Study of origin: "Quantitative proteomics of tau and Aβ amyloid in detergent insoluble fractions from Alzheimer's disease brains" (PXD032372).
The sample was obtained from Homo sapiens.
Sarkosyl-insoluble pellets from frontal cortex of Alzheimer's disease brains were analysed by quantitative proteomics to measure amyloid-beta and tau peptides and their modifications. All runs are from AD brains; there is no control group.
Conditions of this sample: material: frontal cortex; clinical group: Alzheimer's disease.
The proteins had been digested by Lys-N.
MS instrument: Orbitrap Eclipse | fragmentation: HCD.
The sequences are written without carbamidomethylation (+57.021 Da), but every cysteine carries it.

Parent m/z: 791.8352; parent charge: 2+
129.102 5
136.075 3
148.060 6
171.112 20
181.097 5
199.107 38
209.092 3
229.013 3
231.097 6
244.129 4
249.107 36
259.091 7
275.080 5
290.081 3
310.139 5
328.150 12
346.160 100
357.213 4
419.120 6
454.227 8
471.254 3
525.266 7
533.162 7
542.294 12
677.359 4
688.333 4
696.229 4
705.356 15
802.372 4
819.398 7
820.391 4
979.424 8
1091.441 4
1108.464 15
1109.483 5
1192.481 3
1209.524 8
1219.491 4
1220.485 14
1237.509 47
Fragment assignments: 148.06 (y1); 249.11 (y2); 346.16 (y3); 244.13 (b2); 357.21 (b3); 471.25 (b4); 542.29 (b5); 705.36 (b6); 819.40 (b7); 979.42 (b8); 1108.46 (b9); 1237.51 (b10); 231.10 (y2-H2O); 328.15 (y3-H2O); 454.23 (b4-NH3); 525.27 (b5-NH3); 688.33 (b6-NH3); 802.37 (b7-NH3); 1091.44 (b9-NH3); 1219.49 (b10-H2O); 1220.49 (b10-NH3); 677.36 (a6); 1209.52 (a10); 171.11 (int. PT-CO); 181.10 (int. PT-H2O); 199.11 (int. PT); 259.09 (int. EE); 275.08 (int. NC); 290.08 (int. CE); 419.12 (int. CEE); 533.16 (int. NCEE); 136.08 (imm Y)
Match: KDINAYNCEEPTE
Chance of being right: 0.99
Other contenders: none found
Formula: C65H99N17O27S
Monoisotopic mass: 1581.6617 Da
Source protein: Peroxiredoxin-6 (PRDX6, P30041)
Measured neutral mass: 1581.656 Da
Order not shown by the fragments: K1-D2